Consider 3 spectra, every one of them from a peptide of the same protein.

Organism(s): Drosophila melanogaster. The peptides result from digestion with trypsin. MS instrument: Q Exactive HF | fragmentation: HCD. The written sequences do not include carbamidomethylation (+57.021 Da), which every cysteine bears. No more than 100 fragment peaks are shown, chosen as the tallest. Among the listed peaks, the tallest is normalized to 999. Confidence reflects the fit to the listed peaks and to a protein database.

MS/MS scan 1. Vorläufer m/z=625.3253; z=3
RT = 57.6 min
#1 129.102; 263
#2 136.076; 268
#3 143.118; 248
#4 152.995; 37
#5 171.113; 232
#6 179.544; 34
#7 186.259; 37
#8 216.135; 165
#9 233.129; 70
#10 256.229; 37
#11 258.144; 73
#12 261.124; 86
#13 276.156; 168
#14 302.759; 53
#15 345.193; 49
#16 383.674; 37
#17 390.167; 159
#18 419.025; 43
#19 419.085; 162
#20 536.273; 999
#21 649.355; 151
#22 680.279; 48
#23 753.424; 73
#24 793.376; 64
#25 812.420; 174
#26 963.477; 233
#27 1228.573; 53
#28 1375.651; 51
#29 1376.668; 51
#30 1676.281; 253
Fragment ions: y2 +EK = 276.156; y4 +PY = 536.273; y5 +L = 649.355; y6 +Y = 812.420; y10 = 1228.573; y11 +F = 1375.651; b2 +VA = 171.113; b9 = 963.477; y1-H2O = 129.102; y2-H2O = 258.144; a2 = 143.118; int(SK) = 216.135; int(PY-CO) = 233.129; int(PY) = 261.124; int(PYE) = 390.167; Y immonium = 136.076
Plausible peptides:
* VALSKFDSDVYLPYEK | 99%

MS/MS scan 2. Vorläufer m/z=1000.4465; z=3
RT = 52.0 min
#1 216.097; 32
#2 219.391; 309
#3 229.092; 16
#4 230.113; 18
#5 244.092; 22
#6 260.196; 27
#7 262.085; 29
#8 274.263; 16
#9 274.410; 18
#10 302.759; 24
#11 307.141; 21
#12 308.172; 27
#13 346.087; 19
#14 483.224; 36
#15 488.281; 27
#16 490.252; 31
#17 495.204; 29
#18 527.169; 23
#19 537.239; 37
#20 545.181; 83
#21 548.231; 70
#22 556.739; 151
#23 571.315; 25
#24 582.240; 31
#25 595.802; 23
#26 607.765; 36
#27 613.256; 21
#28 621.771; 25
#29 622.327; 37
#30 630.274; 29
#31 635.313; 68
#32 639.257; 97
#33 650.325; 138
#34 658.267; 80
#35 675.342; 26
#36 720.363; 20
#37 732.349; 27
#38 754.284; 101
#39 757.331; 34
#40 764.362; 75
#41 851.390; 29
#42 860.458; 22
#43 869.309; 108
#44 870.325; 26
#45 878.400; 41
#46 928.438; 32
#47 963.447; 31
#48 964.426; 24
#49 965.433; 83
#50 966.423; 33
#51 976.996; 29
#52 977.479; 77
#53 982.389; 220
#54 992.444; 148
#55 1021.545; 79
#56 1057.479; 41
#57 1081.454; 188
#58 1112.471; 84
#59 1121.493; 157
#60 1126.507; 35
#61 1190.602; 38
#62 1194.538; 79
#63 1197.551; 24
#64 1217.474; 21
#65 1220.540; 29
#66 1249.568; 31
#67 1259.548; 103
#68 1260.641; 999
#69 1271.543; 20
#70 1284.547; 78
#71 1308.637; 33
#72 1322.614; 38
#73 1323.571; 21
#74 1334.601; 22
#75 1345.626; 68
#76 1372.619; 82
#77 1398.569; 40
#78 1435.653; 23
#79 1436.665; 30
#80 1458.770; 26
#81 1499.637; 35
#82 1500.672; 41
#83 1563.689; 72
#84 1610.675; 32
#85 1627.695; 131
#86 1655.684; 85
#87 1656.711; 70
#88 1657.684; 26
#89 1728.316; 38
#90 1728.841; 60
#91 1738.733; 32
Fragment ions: y2 +IK = 260.196; y4 +NN = 488.281; y5 +M[+15.9949] = 635.313; y6 +E = 764.362; y7 +N = 878.400; y8 +N = 992.444; y9 +E = 1121.493; y10 +Y = 1284.547; y11 +N = 1398.569; y12 +T = 1499.637; y14 +GA = 1627.695; b3 +GHL = 308.172; b5 +DN = 537.239; b6 +I = 650.325; b8 +SN = 851.390; b9 +N = 965.433; b9^2+ = 483.224; b10 +M[+15.9949] = 1112.471; b10^2+ = 556.739; b11 +F = 1259.548; b11^2+ = 630.274; b12 +I = 1372.619; b14 +GA = 1500.672; y5-CH4SO = 571.315; y8-CH4SO = 928.438; y14-CH4SO = 1563.689; y14-NH3 = 1610.675; b10-NH3^2+ = 548.231; b11-NH3^2+ = 621.771; a6 = 622.327; int(GAT) = 230.113
Plausible peptides:
* GHLDNISNNM[+15.9949]FIGATNYENNEM[+15.9949]NNIK | 99%

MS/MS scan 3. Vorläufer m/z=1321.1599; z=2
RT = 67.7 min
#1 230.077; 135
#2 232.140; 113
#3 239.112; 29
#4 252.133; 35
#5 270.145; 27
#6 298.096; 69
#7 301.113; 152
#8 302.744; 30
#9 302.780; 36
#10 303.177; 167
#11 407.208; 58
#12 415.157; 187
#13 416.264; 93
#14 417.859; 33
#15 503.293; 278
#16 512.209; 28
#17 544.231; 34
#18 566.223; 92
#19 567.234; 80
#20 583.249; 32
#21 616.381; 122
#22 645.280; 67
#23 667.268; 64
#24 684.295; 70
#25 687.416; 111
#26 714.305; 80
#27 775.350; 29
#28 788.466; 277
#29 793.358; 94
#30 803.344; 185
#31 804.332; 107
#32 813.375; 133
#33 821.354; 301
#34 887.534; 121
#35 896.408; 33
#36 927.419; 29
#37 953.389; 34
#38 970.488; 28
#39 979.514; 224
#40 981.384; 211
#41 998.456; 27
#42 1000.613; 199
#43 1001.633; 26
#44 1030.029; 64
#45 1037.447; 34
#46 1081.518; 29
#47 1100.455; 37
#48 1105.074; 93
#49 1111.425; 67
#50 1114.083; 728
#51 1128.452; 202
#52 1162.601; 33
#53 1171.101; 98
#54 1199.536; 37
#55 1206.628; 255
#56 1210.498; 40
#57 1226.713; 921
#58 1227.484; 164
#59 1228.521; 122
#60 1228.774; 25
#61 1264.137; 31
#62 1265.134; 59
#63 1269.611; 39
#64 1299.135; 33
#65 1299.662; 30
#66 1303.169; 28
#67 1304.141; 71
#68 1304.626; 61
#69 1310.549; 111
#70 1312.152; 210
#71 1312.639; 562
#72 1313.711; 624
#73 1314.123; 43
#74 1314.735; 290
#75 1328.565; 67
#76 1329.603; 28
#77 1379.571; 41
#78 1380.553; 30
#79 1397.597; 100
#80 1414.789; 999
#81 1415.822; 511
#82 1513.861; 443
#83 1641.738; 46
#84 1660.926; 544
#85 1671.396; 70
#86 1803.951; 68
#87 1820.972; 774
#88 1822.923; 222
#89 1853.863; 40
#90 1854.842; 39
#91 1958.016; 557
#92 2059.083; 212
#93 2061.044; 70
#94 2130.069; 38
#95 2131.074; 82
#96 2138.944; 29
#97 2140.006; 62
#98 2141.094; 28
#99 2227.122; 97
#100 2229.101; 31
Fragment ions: y2 +GR = 232.140; y3 +A = 303.177; y4 +I = 416.264; y5 +S = 503.293; y6 +L = 616.381; y7 +A = 687.416; y8 +T = 788.466; y9 +V = 887.534; y10 +L = 1000.613; y12 +PE = 1226.713; y14 +TS = 1414.789; y15 +V = 1513.861; y16 +F = 1660.926; y17 +C = 1820.972; y18 +H = 1958.016; y18^2+ = 979.514; y19 +T = 2059.083; y19^2+ = 1030.029; y21 +PA = 2227.122; y21^2+ = 1114.083; y22^2+ +N = 1171.101; y23^2+ +A = 1206.628; y24^2+ +D = 1264.137; b2 +ND = 230.077; b3 +A = 301.113; b4 +N = 415.157; b5 +P = 512.209; b6 +A = 583.249; b7 +T = 684.295; b8 +H = 821.354; b9 +C = 981.384; b10 +F = 1128.452; b12 +VT = 1328.565; b17 = 1853.863; b17^2+ = 927.419; y17-NH3 = 1803.951; y21-H2O^2+ = 1105.074; y22-NH3^2+ = 1162.601; b6-NH3 = 566.223; b7-NH3 = 667.268; b8-H2O = 803.344; b8-NH3 = 804.332; b10-NH3 = 1111.425; b11-NH3 = 1210.498; b12-H2O = 1310.549; b13-H2O = 1397.597; a8 = 793.358; a9 = 953.389; a10 = 1100.455; precursor-H2O^2+ = 1312.152; precursor-NH3^2+ = 1312.639; int(TH) = 239.112; int(PAT-H2O) = 252.133; int(PAT) = 270.145; int(HC) = 298.096; int(HCFV) = 544.231; int(PATHC) = 567.234; int(PATHCF) = 714.305
Plausible peptides:
* NDANPATHCFVTSPELVTALSIAGR | 99%

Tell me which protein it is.
Aconitate hydratase, mitochondrial (mAcon1, Q9VIE8).

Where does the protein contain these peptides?
VALSKFDSDVYLPYEK (39-54), NDANPATHCFVTSPELVTALSIAGR (488-512), GHLDNISNNMFIGATNYENNEMNNIK (616-641).

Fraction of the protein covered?
Covered residues: 67/787 (9%).